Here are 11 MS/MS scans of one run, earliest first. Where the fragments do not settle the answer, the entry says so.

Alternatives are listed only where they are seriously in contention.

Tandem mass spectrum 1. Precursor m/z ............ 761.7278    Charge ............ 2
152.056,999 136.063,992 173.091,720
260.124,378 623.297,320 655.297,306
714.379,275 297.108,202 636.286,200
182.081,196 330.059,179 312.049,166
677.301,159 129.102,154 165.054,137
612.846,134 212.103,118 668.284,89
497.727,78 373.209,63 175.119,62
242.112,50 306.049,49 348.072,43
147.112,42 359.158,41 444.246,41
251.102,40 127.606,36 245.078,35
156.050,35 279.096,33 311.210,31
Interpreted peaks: no assignments
Interpretation: no confident match

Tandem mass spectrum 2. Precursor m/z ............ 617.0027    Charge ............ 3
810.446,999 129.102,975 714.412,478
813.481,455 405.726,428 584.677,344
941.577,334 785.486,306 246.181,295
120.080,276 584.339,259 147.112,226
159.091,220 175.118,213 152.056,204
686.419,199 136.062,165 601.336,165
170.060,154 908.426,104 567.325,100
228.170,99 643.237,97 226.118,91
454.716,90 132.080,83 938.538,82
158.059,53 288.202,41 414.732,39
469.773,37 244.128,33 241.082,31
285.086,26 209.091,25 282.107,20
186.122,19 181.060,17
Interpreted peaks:
m/z 175.118: y_1
m/z 288.202: y_2
m/z 908.426: y_7
m/z 454.716: y_7++
m/z 601.336: b_5
m/z 714.412: b_6
m/z 813.481: b_7
m/z 941.577: b_8
m/z 810.446: y_7-H3PO4
m/z 405.726: y_7-H3PO4++
m/z 938.538: y_8-H3PO4
m/z 469.773: y_8-H3PO4++
m/z 686.419: a_6
m/z 785.486: a_7
m/z 584.339: precursor-H3PO4+++
m/z 226.118: PQ internal
m/z 228.170: VK internal
m/z 584.677: precursor-H3PO4+++ iso1
Interpretation: RTEITIVKPQES(ph)VLR - very likely
Share of listed intensity explained: 61% | Backbone bonds with an ion: 6 of 14 | Taxon: Mus musculus

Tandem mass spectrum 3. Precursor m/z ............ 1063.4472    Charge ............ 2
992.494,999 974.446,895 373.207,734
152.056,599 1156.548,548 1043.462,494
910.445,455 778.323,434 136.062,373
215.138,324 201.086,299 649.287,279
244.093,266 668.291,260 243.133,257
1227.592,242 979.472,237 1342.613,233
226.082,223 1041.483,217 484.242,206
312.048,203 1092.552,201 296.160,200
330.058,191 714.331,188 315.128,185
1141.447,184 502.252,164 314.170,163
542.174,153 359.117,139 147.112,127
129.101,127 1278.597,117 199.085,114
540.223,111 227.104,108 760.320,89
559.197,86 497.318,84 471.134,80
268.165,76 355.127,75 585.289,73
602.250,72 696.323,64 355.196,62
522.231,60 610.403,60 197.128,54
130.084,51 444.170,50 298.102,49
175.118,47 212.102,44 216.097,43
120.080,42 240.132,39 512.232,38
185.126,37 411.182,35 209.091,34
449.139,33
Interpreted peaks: no assignments
Interpretation: none found

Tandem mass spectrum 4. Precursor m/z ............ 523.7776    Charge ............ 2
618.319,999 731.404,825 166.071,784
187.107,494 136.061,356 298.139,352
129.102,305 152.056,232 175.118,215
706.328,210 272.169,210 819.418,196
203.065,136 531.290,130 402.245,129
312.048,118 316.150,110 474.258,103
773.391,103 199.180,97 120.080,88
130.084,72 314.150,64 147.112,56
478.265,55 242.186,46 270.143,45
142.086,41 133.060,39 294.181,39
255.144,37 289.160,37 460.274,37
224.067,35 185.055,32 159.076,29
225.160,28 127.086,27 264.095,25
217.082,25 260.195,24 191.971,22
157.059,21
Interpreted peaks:
m/z 175.118: y_1
m/z 289.160: y_2
m/z 402.245: y_3
m/z 531.290: y_4
m/z 618.319: y_5
m/z 731.404: y_6
m/z 203.065: b_2
m/z 316.150: b_3
m/z 185.055: b_2-H2O
m/z 298.139: b_3-H2O
m/z 217.082: SE internal
Interpretation: DSIISEINR - near certain
Share of listed intensity explained: 43% | Backbone bonds with an ion: 7 of 8 | Taxon: Mus musculus

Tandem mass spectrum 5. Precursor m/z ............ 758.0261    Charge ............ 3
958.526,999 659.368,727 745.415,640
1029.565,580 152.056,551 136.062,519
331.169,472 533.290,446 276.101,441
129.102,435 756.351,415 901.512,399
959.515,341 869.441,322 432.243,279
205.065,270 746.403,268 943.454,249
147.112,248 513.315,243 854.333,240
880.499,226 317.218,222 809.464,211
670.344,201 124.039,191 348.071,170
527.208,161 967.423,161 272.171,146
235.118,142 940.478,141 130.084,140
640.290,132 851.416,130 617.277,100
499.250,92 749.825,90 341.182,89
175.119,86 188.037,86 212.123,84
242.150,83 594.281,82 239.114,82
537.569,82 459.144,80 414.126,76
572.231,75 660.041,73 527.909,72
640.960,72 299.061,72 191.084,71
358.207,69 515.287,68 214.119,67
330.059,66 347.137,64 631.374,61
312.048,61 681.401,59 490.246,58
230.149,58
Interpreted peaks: no assignments
Interpretation: no peptide assigned

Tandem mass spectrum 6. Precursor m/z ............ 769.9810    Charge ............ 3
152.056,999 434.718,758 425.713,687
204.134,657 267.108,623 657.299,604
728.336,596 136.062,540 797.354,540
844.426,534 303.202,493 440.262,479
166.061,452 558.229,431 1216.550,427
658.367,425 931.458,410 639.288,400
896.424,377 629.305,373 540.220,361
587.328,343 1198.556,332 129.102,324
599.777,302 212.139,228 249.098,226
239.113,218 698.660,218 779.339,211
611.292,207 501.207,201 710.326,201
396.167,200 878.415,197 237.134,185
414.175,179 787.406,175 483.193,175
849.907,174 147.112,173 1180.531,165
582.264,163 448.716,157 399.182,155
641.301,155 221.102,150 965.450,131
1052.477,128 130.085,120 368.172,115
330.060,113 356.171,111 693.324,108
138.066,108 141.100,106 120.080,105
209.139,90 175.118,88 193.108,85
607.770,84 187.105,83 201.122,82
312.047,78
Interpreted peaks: no assignments
Interpretation: unassigned

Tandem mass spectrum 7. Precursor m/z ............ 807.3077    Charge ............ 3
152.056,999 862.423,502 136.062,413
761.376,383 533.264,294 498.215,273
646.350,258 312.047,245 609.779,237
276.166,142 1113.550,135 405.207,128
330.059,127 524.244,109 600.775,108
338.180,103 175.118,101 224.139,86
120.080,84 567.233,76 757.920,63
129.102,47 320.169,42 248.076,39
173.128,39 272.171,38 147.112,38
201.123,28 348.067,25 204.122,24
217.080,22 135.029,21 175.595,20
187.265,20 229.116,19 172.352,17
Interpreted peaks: no assignments
Interpretation: no reliable match

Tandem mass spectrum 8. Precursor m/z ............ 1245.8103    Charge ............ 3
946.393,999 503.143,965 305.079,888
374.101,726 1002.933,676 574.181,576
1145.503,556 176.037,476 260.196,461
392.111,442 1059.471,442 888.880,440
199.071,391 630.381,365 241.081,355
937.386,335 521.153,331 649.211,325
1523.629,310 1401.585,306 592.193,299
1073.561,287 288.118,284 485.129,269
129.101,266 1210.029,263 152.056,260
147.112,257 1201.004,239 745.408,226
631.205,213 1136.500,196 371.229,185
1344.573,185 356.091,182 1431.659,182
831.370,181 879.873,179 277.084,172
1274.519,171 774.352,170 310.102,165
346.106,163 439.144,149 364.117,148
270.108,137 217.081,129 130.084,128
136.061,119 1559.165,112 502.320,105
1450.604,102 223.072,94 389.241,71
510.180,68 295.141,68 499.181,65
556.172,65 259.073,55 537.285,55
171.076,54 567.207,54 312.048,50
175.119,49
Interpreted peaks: no assignments
Interpretation: no reliable match

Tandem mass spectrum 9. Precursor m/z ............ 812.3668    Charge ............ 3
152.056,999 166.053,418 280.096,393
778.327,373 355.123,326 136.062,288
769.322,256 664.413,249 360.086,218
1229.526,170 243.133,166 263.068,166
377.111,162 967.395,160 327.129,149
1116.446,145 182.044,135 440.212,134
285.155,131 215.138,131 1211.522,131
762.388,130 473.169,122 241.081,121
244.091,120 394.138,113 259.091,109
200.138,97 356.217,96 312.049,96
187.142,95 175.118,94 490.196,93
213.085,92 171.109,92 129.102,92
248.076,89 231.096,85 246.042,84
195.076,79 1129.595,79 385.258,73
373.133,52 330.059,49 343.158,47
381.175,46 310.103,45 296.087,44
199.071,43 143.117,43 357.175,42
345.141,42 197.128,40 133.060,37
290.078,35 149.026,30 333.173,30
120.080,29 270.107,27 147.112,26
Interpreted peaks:
m/z 166.053: y_1
m/z 280.096: y_2
m/z 394.138: y_3
m/z 259.091: b_2
m/z 373.133: b_3
m/z 1116.446: b_9
m/z 1229.526: b_10
m/z 263.068: y_2-NH3
m/z 377.111: y_3-NH3
m/z 490.196: y_4-NH3
m/z 241.081: b_2-H2O
m/z 355.123: b_3-H2O
m/z 967.395: b_8-H2O
m/z 1211.522: b_10-H2O
m/z 778.327: b_13-H2O++
m/z 231.096: a_2
m/z 345.141: a_3
m/z 356.217: LLE internal
m/z 357.175: ENL internal
Interpretation: EENLSM(ox)HQMLDQTLLELNNM(ox) - likely / EENLSMHQM(ox)LDQTLLELNNM(ox) - long shot
Localization is not certain.

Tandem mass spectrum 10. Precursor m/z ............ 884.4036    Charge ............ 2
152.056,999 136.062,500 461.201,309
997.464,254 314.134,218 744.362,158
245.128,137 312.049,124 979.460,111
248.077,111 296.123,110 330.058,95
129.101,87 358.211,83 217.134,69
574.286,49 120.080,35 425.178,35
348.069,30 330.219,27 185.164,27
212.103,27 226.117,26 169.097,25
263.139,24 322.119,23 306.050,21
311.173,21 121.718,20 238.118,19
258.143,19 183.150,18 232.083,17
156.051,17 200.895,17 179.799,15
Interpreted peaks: no assignments
Interpretation: no confident match

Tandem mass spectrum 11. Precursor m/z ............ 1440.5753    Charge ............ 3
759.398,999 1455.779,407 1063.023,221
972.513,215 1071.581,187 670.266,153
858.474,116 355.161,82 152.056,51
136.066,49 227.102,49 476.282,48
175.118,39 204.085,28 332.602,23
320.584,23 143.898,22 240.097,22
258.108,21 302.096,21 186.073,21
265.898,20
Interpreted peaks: no assignments
Interpretation: no reliable match

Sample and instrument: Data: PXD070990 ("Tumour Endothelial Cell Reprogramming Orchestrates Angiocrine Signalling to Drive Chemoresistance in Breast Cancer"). Taxon: Mus musculus. Proteins were proteolysed with trypsin. Mass spectrometer: Q Exactive.